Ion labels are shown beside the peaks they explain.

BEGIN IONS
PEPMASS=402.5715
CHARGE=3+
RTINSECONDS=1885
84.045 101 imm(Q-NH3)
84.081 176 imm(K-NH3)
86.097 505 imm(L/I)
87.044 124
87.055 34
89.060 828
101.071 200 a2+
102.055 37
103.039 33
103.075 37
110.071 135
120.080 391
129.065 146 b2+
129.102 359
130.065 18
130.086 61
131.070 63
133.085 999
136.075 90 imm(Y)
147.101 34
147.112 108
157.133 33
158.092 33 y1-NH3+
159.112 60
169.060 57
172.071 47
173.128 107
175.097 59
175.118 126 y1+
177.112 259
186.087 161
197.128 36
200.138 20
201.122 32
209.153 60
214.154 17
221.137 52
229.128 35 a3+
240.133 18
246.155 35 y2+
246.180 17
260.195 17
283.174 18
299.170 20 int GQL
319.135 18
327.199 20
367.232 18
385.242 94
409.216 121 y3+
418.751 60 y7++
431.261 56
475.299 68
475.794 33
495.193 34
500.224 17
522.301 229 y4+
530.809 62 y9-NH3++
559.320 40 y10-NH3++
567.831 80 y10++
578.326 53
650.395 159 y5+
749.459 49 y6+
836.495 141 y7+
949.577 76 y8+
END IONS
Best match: AGQLSVKLYAR (high, 99%)
PTMs: none
Calculated monoisotopic mass: 1204.6928 Da
Share of listed intensity explained: 34%
Bonds covered: 10 of 10
Species: Homo sapiens
Neutral mass: 1204.693 Da

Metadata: Derived from Homo sapiens. Urine proteins processed on an MStern blot membrane plate, digested, analysed by LC-MS/MS on a Q Exactive with a 75 min gradient in DDA mode, 4 ul injection. Conditions of this sample: material: urine; method: MStern blot, Q Exactive, 75 min gradient, DDA. The proteins had been digested by trypsin. Fragmented by HCD.